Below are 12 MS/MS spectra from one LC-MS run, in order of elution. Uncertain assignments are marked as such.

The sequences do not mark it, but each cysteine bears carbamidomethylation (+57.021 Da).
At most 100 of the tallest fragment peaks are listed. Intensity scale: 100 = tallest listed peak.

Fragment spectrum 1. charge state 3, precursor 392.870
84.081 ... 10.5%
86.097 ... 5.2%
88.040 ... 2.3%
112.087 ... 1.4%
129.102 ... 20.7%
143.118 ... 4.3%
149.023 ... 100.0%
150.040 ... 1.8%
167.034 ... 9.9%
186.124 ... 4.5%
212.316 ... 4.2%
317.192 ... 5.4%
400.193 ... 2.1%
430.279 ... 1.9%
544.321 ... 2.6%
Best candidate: not identified

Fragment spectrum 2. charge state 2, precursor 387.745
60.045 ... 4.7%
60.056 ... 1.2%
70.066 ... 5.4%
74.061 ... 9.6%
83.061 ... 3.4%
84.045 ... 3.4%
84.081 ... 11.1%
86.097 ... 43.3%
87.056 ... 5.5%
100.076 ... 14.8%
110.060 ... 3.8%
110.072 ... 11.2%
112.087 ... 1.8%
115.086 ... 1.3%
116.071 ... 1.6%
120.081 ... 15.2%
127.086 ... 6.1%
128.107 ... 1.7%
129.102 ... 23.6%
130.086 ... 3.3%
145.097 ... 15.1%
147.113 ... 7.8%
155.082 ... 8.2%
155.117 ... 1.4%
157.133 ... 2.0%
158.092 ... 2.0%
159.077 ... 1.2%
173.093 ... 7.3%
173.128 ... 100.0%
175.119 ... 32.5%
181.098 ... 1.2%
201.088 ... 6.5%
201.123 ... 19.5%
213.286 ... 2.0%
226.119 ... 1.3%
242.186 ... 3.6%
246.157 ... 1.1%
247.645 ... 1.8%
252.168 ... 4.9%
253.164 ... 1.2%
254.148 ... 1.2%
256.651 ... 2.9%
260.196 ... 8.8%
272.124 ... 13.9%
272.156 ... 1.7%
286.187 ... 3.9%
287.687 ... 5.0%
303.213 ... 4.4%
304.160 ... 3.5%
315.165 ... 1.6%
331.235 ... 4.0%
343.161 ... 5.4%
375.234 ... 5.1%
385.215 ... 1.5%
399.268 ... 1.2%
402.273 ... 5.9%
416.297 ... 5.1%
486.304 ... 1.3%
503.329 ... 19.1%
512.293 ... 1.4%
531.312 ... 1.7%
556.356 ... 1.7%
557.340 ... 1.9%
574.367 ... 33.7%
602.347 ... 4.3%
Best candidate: SLASLKR
Confidence: fairly high
Runners-up: none
PTMs: none | Theoretical neutral mass: 773.4759 Da | Bonds covered: 5 of 6
Fragment ions: 175.12 (y1), 303.21 (y2), 416.30 (y3), 503.33 (y4), 252.17 (y4^2), 574.37 (y5), 287.69 (y5^2), 201.12 (b2), 272.16 (b3), 158.09 (y1-NH3), 286.19 (y2-NH3), 399.27 (y3-NH3), 486.30 (y4-NH3), 556.36 (y5-H2O), 557.34 (y5-NH3), 254.15 (b3-H2O), 60.05 (a1), 173.13 (a2), 159.08 (internal-AS), 242.19 (internal-LK), 84.08 (imm. K-NH3), 86.10 (imm. L/I), 112.09 (imm. R-NH3)

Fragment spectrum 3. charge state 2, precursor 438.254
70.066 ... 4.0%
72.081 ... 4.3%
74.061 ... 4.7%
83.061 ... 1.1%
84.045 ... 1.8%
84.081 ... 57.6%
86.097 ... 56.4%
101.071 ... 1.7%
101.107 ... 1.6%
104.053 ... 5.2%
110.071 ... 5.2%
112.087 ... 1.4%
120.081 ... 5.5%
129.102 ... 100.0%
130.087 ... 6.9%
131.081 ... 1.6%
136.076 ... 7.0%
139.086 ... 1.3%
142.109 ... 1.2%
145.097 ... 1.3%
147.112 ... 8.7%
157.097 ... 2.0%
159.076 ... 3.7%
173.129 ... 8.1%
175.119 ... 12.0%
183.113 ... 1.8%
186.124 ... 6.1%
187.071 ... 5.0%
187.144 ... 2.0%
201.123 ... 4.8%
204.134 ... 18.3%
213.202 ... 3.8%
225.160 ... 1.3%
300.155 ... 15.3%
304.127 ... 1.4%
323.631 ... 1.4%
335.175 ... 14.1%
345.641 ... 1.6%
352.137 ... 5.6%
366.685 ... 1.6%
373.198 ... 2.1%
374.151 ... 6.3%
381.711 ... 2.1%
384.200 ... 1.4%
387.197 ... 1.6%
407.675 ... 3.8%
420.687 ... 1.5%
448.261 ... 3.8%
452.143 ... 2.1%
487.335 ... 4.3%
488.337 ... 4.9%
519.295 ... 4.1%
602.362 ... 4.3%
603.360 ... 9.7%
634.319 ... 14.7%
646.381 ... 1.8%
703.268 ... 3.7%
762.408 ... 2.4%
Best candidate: LKDALMGK
Confidence: high
Runners-up: none
PTMs: none | Theoretical neutral mass: 874.4946 Da | Bonds covered: 7 of 7
Fragment ions: 147.11 (y1), 204.13 (y2), 335.18 (y3), 448.26 (y4), 519.30 (y5), 634.32 (y6), 762.41 (y7), 381.71 (y7^2), 129.10 (y1-H2O), 130.09 (y1-NH3), 186.12 (y2-H2O), 373.20 (y7-NH3^2), 225.16 (b2-NH3), 300.16 (internal-DAL), 84.08 (imm. K-NH3), 86.10 (imm. L/I), 101.11 (imm. K), 104.05 (imm. M)

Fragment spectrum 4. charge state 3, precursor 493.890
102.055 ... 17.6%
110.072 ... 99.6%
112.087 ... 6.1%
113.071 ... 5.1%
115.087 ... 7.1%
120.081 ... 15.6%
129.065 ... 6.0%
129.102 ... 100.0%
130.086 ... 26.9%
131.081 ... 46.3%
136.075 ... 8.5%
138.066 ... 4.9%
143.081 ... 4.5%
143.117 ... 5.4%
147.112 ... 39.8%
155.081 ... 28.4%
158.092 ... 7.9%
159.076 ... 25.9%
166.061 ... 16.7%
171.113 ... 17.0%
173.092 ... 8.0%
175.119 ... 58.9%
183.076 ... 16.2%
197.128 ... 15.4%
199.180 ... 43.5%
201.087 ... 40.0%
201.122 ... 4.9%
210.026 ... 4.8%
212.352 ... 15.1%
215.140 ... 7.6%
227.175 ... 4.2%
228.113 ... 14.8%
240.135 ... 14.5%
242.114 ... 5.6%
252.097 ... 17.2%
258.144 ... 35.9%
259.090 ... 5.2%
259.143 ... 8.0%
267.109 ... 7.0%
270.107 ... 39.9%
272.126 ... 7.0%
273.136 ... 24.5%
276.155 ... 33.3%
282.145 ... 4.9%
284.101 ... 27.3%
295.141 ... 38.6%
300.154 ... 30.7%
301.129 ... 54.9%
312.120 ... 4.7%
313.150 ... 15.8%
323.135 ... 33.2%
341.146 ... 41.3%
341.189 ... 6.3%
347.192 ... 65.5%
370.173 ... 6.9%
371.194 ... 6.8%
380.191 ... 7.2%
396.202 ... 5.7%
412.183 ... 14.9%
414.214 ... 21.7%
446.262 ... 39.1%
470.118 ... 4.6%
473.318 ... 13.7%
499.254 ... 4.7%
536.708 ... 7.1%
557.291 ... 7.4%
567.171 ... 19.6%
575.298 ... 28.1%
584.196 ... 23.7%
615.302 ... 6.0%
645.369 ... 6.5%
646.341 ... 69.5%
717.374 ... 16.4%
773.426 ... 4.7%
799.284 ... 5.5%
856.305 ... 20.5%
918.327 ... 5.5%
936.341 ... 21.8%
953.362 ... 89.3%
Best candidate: not identified

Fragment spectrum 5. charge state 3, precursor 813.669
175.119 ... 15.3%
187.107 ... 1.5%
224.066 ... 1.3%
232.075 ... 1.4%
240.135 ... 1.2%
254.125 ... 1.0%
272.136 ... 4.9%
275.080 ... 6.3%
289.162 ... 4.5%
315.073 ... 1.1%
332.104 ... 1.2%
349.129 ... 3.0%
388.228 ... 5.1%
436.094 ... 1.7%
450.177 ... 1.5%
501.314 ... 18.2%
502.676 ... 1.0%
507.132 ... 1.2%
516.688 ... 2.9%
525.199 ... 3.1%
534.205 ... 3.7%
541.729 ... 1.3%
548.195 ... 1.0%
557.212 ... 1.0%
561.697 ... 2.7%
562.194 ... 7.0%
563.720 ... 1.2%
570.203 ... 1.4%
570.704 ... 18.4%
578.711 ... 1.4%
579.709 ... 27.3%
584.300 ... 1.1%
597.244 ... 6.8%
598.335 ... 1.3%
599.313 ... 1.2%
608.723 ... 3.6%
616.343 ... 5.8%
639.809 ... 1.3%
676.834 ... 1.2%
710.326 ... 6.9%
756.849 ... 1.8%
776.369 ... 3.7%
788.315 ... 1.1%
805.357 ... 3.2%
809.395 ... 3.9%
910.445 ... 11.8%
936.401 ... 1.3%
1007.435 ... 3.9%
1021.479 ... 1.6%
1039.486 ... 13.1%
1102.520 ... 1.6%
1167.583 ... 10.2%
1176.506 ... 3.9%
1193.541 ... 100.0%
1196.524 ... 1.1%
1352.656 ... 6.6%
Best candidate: unknown
Seems to contain ions of: NCGQKETVIFCDR/2 at m/z 813.87, with 175.12 (y1), 275.08 (b2), 332.10 (b3), 450.18 (y3), 597.24 (y4), 710.33 (y5), 809.40 (y6), 910.45 (y7), 1039.49 (y8), 1167.58 (y9), 1352.66 (y11)

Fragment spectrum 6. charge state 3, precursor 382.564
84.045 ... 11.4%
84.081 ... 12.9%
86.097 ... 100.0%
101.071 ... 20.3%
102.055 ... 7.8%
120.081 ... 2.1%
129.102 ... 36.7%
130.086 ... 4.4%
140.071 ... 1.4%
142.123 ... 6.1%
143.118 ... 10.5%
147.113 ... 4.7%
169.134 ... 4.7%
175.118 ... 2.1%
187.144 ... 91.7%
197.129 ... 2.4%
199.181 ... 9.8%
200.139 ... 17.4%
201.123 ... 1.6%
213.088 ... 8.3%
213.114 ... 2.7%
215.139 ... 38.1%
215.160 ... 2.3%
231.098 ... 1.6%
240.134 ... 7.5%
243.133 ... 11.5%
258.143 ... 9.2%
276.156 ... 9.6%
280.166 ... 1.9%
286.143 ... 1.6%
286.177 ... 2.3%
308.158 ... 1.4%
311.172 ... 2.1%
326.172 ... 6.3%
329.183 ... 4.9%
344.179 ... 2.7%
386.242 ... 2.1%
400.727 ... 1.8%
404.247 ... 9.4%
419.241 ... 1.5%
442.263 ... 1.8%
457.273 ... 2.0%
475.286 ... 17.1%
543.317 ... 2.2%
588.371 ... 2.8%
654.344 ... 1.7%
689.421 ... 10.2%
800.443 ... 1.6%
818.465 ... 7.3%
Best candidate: no confident match

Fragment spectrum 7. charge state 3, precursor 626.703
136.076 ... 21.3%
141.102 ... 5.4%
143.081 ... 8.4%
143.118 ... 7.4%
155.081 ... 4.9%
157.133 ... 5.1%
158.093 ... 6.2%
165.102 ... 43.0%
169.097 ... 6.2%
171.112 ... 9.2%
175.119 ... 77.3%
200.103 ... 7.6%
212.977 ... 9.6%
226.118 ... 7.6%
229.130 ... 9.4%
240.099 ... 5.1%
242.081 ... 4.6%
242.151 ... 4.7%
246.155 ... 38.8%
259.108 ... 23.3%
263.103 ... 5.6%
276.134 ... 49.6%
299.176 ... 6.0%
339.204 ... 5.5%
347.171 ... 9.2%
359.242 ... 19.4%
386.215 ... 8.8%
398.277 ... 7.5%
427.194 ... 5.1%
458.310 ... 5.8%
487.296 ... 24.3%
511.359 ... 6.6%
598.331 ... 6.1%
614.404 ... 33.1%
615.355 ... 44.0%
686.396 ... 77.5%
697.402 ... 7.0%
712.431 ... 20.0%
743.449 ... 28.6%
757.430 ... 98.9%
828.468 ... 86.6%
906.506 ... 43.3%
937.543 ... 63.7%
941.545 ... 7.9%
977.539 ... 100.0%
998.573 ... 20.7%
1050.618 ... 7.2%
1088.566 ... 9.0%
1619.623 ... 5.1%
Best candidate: AAVVARELTKLHETIAR
Confidence: low
Runners-up: none
Fragment ions: 175.12 (y1), 246.16 (y2), 359.24 (y3), 143.08 (b2), 242.15 (b3), 697.40 (b7), 158.09 (y1-NH3), 229.13 (y2-NH3), 1050.62 (y9-H2O)
Likely co-fragmented peptide: FQAYEGVVIAR/2 at m/z 626.84, with 276.13 (b2), 347.17 (b3), 458.31 (y4), 614.40 (y6), 906.51 (y8), 977.54 (y9)

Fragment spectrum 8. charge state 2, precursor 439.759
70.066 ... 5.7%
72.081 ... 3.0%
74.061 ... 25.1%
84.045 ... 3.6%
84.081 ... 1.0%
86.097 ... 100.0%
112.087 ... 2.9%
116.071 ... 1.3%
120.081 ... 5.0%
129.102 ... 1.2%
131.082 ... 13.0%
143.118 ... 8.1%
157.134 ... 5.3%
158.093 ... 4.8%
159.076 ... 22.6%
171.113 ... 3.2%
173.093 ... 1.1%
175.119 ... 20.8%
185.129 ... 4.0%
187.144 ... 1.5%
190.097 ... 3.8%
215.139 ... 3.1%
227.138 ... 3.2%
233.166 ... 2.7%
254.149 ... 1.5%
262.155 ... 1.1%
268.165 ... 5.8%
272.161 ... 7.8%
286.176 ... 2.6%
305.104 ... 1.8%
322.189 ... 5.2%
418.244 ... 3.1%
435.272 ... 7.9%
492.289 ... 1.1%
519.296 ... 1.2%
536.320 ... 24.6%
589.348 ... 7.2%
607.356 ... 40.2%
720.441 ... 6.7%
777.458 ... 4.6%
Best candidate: SAITAFLR
Confidence: low
Runners-up: SAIATFLR (very low)
Fragment ions (first sequence): 175.12 (y1), 435.27 (y3), 607.36 (y5), 720.44 (y6), 159.08 (b2), 272.16 (b3), 158.09 (y1-NH3), 418.24 (y3-NH3), 589.35 (y5-H2O), 254.15 (b3-H2O), 131.08 (a2), 157.13 (internal-AI-CO), 173.09 (internal-TA), 185.13 (internal-AI), 187.14 (internal-IT-CO), 215.14 (internal-IT), 268.17 (internal-AIT-H2O), 286.18 (internal-AIT), 74.06 (imm. T), 86.10 (imm. L/I), 112.09 (imm. R-NH3), 120.08 (imm. F)

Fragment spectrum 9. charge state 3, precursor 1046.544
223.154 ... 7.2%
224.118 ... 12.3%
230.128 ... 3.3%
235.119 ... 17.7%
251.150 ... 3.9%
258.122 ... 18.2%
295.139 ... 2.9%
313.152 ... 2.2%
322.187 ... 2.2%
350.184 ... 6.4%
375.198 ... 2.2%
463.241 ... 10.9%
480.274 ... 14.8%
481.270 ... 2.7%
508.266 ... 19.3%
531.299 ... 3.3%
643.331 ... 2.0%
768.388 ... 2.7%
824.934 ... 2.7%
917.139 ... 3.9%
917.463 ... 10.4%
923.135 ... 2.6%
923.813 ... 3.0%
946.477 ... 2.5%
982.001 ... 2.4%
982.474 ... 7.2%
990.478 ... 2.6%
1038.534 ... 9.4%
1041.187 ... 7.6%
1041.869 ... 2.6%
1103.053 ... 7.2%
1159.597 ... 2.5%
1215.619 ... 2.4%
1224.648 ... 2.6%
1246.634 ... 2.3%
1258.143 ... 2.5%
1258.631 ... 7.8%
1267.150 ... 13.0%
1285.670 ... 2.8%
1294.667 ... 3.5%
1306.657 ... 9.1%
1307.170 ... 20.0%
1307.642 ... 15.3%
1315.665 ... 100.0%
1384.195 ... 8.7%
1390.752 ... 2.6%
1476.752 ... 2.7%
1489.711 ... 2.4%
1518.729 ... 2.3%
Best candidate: no confident match

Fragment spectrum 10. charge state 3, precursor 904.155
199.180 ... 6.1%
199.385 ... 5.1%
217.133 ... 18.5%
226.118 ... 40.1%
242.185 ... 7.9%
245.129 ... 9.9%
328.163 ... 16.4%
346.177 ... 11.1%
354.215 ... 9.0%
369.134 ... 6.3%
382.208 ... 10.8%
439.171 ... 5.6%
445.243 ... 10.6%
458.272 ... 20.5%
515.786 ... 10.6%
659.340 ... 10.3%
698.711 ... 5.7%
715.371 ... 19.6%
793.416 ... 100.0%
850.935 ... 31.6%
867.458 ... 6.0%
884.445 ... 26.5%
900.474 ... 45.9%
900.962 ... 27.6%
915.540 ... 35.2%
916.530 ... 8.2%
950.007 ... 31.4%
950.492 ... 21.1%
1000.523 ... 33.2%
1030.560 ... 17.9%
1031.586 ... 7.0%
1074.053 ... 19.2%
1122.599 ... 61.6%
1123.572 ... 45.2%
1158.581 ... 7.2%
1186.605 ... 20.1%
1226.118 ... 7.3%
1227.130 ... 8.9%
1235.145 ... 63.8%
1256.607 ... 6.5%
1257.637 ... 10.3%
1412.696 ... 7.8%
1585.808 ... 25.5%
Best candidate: unknown

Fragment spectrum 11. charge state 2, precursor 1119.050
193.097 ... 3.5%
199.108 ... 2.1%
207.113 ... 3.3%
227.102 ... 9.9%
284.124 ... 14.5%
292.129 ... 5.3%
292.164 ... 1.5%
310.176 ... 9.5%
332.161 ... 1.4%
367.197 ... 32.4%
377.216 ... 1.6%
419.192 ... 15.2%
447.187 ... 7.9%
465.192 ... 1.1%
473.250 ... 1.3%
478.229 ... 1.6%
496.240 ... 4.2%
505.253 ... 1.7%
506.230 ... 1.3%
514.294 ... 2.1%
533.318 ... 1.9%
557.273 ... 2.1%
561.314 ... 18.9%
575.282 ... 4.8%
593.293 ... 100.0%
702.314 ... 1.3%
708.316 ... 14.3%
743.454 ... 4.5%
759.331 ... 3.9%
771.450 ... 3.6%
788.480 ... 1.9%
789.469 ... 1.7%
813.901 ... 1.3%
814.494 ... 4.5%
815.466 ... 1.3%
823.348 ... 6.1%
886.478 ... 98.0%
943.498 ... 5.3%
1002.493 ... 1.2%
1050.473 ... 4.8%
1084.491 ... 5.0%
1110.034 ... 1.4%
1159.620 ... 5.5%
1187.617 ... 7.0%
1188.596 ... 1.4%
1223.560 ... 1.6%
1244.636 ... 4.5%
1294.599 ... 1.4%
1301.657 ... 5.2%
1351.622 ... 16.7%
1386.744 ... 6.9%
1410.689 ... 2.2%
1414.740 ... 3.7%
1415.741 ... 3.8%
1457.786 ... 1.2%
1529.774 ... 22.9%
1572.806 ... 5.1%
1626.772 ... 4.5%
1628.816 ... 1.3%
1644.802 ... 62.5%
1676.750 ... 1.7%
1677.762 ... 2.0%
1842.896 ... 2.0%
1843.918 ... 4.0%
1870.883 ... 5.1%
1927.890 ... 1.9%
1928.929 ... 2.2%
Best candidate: no peptide assigned

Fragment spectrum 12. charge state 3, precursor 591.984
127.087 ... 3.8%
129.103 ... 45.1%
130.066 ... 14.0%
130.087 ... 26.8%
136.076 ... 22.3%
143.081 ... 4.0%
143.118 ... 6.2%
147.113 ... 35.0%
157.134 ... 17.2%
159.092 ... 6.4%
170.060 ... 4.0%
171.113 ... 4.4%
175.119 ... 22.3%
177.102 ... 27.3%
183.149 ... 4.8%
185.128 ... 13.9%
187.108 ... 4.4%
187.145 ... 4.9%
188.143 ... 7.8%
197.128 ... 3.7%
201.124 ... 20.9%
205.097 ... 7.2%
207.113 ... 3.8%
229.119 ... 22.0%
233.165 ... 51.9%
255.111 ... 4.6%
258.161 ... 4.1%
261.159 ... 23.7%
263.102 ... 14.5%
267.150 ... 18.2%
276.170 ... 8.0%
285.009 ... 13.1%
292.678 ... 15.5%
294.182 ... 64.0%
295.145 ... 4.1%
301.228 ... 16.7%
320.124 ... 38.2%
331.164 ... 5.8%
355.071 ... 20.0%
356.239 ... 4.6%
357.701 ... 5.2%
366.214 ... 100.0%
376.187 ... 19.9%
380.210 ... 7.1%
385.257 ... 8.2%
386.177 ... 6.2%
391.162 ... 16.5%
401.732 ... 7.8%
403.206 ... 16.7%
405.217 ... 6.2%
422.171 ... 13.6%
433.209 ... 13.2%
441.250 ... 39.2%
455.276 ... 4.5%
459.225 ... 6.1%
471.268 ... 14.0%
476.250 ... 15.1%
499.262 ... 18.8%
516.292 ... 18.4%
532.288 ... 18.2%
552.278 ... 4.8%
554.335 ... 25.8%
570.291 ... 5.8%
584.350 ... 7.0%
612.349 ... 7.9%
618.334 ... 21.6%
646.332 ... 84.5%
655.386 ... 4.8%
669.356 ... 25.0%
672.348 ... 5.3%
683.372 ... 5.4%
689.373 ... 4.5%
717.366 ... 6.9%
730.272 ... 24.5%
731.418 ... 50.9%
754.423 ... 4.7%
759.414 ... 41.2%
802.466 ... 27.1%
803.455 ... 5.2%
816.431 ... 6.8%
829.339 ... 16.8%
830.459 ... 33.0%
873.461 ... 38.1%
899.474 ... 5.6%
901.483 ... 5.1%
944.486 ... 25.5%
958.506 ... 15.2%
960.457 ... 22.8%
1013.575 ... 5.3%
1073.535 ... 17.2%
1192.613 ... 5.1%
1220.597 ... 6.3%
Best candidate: no reliable match

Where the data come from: The material is from Hyphomicrobium sp. MC8b. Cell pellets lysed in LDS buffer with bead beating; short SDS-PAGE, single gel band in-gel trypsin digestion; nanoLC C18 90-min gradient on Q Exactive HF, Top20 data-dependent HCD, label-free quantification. Experimental condition: strain: MC8b; material: cells; medium: mineral minimal medium; time: exponential phase; genome: PRJEB40967. Protease used: trypsin. Analysis was carried out on Q Exactive HF.